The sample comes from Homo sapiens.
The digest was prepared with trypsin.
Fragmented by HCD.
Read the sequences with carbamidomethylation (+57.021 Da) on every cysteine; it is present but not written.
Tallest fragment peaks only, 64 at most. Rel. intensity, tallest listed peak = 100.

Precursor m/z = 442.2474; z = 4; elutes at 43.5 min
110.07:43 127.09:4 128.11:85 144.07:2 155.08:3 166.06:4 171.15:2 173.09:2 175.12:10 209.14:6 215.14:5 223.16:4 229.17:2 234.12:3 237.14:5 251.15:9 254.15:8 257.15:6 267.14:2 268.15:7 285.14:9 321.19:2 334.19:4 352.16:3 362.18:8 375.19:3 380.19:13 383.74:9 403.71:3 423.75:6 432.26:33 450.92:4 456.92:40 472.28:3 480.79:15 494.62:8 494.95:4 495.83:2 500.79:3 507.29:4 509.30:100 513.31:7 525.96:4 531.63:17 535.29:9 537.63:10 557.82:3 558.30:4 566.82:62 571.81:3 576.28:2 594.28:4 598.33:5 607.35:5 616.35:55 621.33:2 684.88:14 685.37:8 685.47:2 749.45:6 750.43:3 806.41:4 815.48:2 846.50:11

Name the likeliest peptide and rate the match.
[Acetyl]-LELHVDGPPPRPQLR, probability 99%

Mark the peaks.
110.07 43 immonium H
127.09 4 internal GP-CO
128.11 85 a1
144.07 2 ?
155.08 3 internal GP
166.06 4 ?
171.15 2 ?
173.09 2 ?
175.12 10 y1
209.14 6 internal HV-CO
215.14 5 ?
223.16 4 internal LH-CO
229.17 2 ?
234.12 3 ?
237.14 5 internal HV
251.15 9 internal LH
254.15 8 ?
257.15 6 a2
267.14 2 b2-H2O
268.15 7 b4 2+
285.14 9 b2
321.19 2 ?
334.19 4 ?
352.16 3 internal HVD
362.18 8 internal ELH-H2O
375.19 3 b6 2+
380.19 13 internal ELH
383.74 9 y6 2+
403.71 3 b7 2+
423.75 6 y7-NH3 2+
432.26 33 y7 2+
450.92 4 ?
456.92 40 y12 3+
472.28 3 y8-NH3 2+
480.79 15 y8 2+
494.62 8 y13 3+
494.95 4 ?
495.83 2 ?
500.79 3 y9-NH3 2+
507.29 4 a4
509.30 100 y9 2+
513.31 7 y4
525.96 4 ?
531.63 17 ?
535.29 9 b4
537.63 10 y14 3+
557.82 3 y10-H2O 2+
558.30 4 y10-NH3 2+
566.82 62 y10 2+
571.81 3 ?
576.28 2 ?
594.28 4 ?
598.33 5 ?
607.35 5 y11-H2O 2+
616.35 55 y11 2+
621.33 2 ?
684.88 14 y12 2+
685.37 8 ?
685.47 2 ?
749.45 6 y6-NH3
750.43 3 ?
806.41 4 b7
815.48 2 ?
846.50 11 y7-NH3

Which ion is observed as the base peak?
The ion y9 2+ gives the peak at m/z 509.30; it corresponds to the last 9 residues (GPPPRPQLR), charge 2+.

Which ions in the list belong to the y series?
y1, y4, y6, y7, y8, y9, y10, y11, y12, y13 and y14.

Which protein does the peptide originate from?
Alpha-1B-glycoprotein (A1BG, P04217), residues 392 to 406.

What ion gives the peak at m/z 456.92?
m/z 456.92, ion y12 3+, the last 12 residues (HVDGPPPRPQLR), charge 3+.